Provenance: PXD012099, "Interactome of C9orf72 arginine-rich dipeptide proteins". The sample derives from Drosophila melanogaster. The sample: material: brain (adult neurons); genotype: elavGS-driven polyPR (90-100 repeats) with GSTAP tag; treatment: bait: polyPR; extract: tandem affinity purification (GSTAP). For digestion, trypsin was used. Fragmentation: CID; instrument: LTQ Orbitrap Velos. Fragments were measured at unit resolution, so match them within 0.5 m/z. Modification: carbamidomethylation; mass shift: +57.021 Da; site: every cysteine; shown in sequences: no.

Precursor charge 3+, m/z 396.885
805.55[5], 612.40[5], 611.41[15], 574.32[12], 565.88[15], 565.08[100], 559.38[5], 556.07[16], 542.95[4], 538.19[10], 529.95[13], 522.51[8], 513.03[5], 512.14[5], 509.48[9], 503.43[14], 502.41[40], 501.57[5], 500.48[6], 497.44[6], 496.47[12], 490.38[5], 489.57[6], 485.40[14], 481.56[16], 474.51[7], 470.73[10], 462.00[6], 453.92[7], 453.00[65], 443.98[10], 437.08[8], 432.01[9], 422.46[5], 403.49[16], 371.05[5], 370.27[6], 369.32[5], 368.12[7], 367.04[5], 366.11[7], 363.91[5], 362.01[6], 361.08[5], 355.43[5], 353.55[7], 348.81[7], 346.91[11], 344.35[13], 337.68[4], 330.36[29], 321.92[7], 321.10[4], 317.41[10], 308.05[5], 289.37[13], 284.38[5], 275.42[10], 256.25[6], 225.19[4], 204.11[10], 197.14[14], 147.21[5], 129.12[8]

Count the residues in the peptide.
Its length is 11 residues.

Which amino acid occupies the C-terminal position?
Lysine (K).

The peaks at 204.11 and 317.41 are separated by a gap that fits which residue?
A difference of 113.30 is observed; it matches leucine or isoleucine (L/I), residue mass 113.08.

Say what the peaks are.
502.41: y5, 503.43: y5 13C, 344.35: b6++, 574.32: b5, 317.41: y3, 204.11: y2, 538.19: y10++, 437.08: b8++ or y8-H2O++, 129.12: y1-H2O, 474.51: y9++, 370.27: y4-H2O, 147.21: y1, 225.19: b2-NH3

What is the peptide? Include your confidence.
IKGDCLNAIGK
Posterior probability: 99%

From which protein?
PDZ and LIM domain protein Zasp (Zasp52, A1ZA47), residues 2088 to 2098.

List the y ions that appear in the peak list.
y1, y2, y3, y5, y9 and y10.

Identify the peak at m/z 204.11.
The peak at m/z 204.11 is y2: the last 2 residues (GK), charge 1+.